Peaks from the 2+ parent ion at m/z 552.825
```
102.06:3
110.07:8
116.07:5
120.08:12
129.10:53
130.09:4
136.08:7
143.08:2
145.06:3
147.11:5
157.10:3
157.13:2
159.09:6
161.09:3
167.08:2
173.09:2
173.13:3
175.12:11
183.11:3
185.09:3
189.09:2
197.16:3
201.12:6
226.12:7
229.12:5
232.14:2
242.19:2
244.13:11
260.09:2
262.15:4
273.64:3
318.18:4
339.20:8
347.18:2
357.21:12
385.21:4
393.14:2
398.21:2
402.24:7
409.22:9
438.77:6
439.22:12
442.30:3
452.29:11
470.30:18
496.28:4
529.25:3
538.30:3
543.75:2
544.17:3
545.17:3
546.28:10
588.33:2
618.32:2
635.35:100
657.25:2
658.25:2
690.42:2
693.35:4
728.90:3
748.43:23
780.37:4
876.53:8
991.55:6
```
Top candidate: IDKLPYSIR (0.99)
Modified residues: none | Monoisotopic mass: 1103.6339 Da | Explained intensity: 53% | Protein: aconitate hydratase (AXG93_1409s1050, A0A176WHX0) | Residues: 270-278
Ions assigned: 635.35 (y5), 748.43 (y6), 470.30 (b4), 357.21 (b3), 244.13 (int(DK)), 175.12 (y1), 452.29 (b4-H2O), 339.20 (b3-H2O), 876.53 (y7), 136.08 (immonium Y), 991.55 (y8), 438.77 (y7++), 201.12 (a2), 229.12 (b2), 318.18 (y5++), 496.28 (y8++), 442.30 (a4), 538.30 (y4), 242.19 (int(KL)), 618.32 (y5-NH3)

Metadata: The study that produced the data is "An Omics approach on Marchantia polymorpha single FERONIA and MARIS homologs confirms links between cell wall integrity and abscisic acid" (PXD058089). The sample originates from Marchantia polymorpha. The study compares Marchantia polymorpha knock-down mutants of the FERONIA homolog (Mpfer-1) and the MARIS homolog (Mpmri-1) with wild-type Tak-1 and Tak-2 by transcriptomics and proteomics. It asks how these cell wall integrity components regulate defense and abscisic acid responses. Conditions of this sample: run type: fraction series; material: thallus with rhizoids; pooled conditions: Tak-1, Tak-2, Mpfer-1, Mpmri-1; extract: strong cation exchange fractionation; fraction: SCX fraction 8. Enzymatic digestion was performed using trypsin. The mass spectrometer used was Q Exactive Plus, with HCD as the fragmentation method.